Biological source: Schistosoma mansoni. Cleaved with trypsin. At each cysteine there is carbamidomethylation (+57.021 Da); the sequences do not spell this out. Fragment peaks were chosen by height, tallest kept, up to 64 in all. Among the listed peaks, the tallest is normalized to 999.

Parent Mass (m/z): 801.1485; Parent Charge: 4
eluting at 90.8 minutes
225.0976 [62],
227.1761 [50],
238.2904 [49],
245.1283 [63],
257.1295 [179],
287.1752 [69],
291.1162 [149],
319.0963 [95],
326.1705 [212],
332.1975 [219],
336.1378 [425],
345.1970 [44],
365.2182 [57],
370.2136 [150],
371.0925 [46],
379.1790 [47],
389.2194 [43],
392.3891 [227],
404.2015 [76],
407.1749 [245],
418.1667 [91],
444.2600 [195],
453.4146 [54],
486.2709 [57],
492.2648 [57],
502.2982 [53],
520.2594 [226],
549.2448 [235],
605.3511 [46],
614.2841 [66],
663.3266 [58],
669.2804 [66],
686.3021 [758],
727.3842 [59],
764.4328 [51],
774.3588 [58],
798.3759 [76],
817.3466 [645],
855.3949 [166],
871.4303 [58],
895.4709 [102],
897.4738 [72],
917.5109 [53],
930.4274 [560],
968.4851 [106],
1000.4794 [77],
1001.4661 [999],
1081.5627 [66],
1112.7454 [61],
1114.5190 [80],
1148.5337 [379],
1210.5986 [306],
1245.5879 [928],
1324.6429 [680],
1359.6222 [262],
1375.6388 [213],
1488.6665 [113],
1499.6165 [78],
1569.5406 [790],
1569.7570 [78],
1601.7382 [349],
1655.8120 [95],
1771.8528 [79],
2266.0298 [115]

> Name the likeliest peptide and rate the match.
GMFALLPLDTFSHGILENPFALMHQMDR [very high, 99%]

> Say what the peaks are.
int. SH at 225.10 | int. LL at 227.18 | int. PF at 245.13 | int. PLD at 326.17 | int. FAL at 332.20 | b3 at 336.14 | a4 at 379.18 | b4 at 407.17 | a5 at 492.26 | b5 at 520.26 | y4 at 549.24 | y5-NH3 at 669.28 | y5 at 686.30 | y6 at 817.35 | y7 at 930.43 | y8 at 1001.47 | y9 at 1148.53 | y10 at 1245.59 | y11 at 1359.62 | y12 at 1488.67 | y15 at 1771.85